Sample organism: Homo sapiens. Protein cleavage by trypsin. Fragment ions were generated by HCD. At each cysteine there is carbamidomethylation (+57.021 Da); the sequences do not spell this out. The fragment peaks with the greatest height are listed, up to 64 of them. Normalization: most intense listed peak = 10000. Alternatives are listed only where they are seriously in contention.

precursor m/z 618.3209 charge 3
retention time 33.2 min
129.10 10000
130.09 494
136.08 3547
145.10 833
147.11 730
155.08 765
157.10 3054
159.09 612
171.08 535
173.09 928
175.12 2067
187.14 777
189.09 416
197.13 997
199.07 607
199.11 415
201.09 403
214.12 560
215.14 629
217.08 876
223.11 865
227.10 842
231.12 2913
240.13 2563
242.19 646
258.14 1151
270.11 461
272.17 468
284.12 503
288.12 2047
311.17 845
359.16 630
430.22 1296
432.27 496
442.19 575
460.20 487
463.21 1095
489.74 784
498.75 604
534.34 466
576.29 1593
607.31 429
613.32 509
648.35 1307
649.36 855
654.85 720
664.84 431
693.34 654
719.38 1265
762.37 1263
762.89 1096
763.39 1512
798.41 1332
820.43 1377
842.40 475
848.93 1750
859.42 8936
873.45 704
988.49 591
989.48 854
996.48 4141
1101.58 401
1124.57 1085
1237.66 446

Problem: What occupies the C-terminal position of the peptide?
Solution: Arginine [R].

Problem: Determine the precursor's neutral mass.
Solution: Using (m/z − 1.00728) × 3, the mass is 1851.941 Da.

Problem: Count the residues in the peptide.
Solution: Residue count: 15.

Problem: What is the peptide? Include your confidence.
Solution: (+43.01)-ITASEALKHPWICQR - very strong, 99%

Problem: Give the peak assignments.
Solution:
- y1 +R, 175.12
- y3 +CQ, 463.21
- y4 +I, 576.29
- y5 +W, 762.37
- y6 +P, 859.42
- y6^2+, 430.22
- y7 +H, 996.48
- y7^2+, 498.75
- y8 +K, 1124.57
- y9 +L, 1237.66
- y10^2+ +A, 654.85
- y11^2+ +E, 719.38
- y12^2+ +S, 762.89
- y13^2+ +A, 798.41
- y14^2+ +T, 848.93
- b1 +(+43.01)-I, 157.10
- b2 +T, 258.14
- y6-17, 842.40
- b2-18, 240.13
- b3-18, 311.17
- a1, 129.10
- int. TA-28, 145.10
- int. TA-18, 155.08
- int. TA, 173.09
- int. SE-28, 189.09
- int. SE-18, 199.07
- int. EA, 201.09
- int. SE, 217.08
- int. LK, 242.19
- int. ASE-18, 270.11
- int. ASE, 288.12
- int. ASEA, 359.16
- int. WIC, 460.20
- immonium W, 159.09
- y12^2+ isotope, 763.39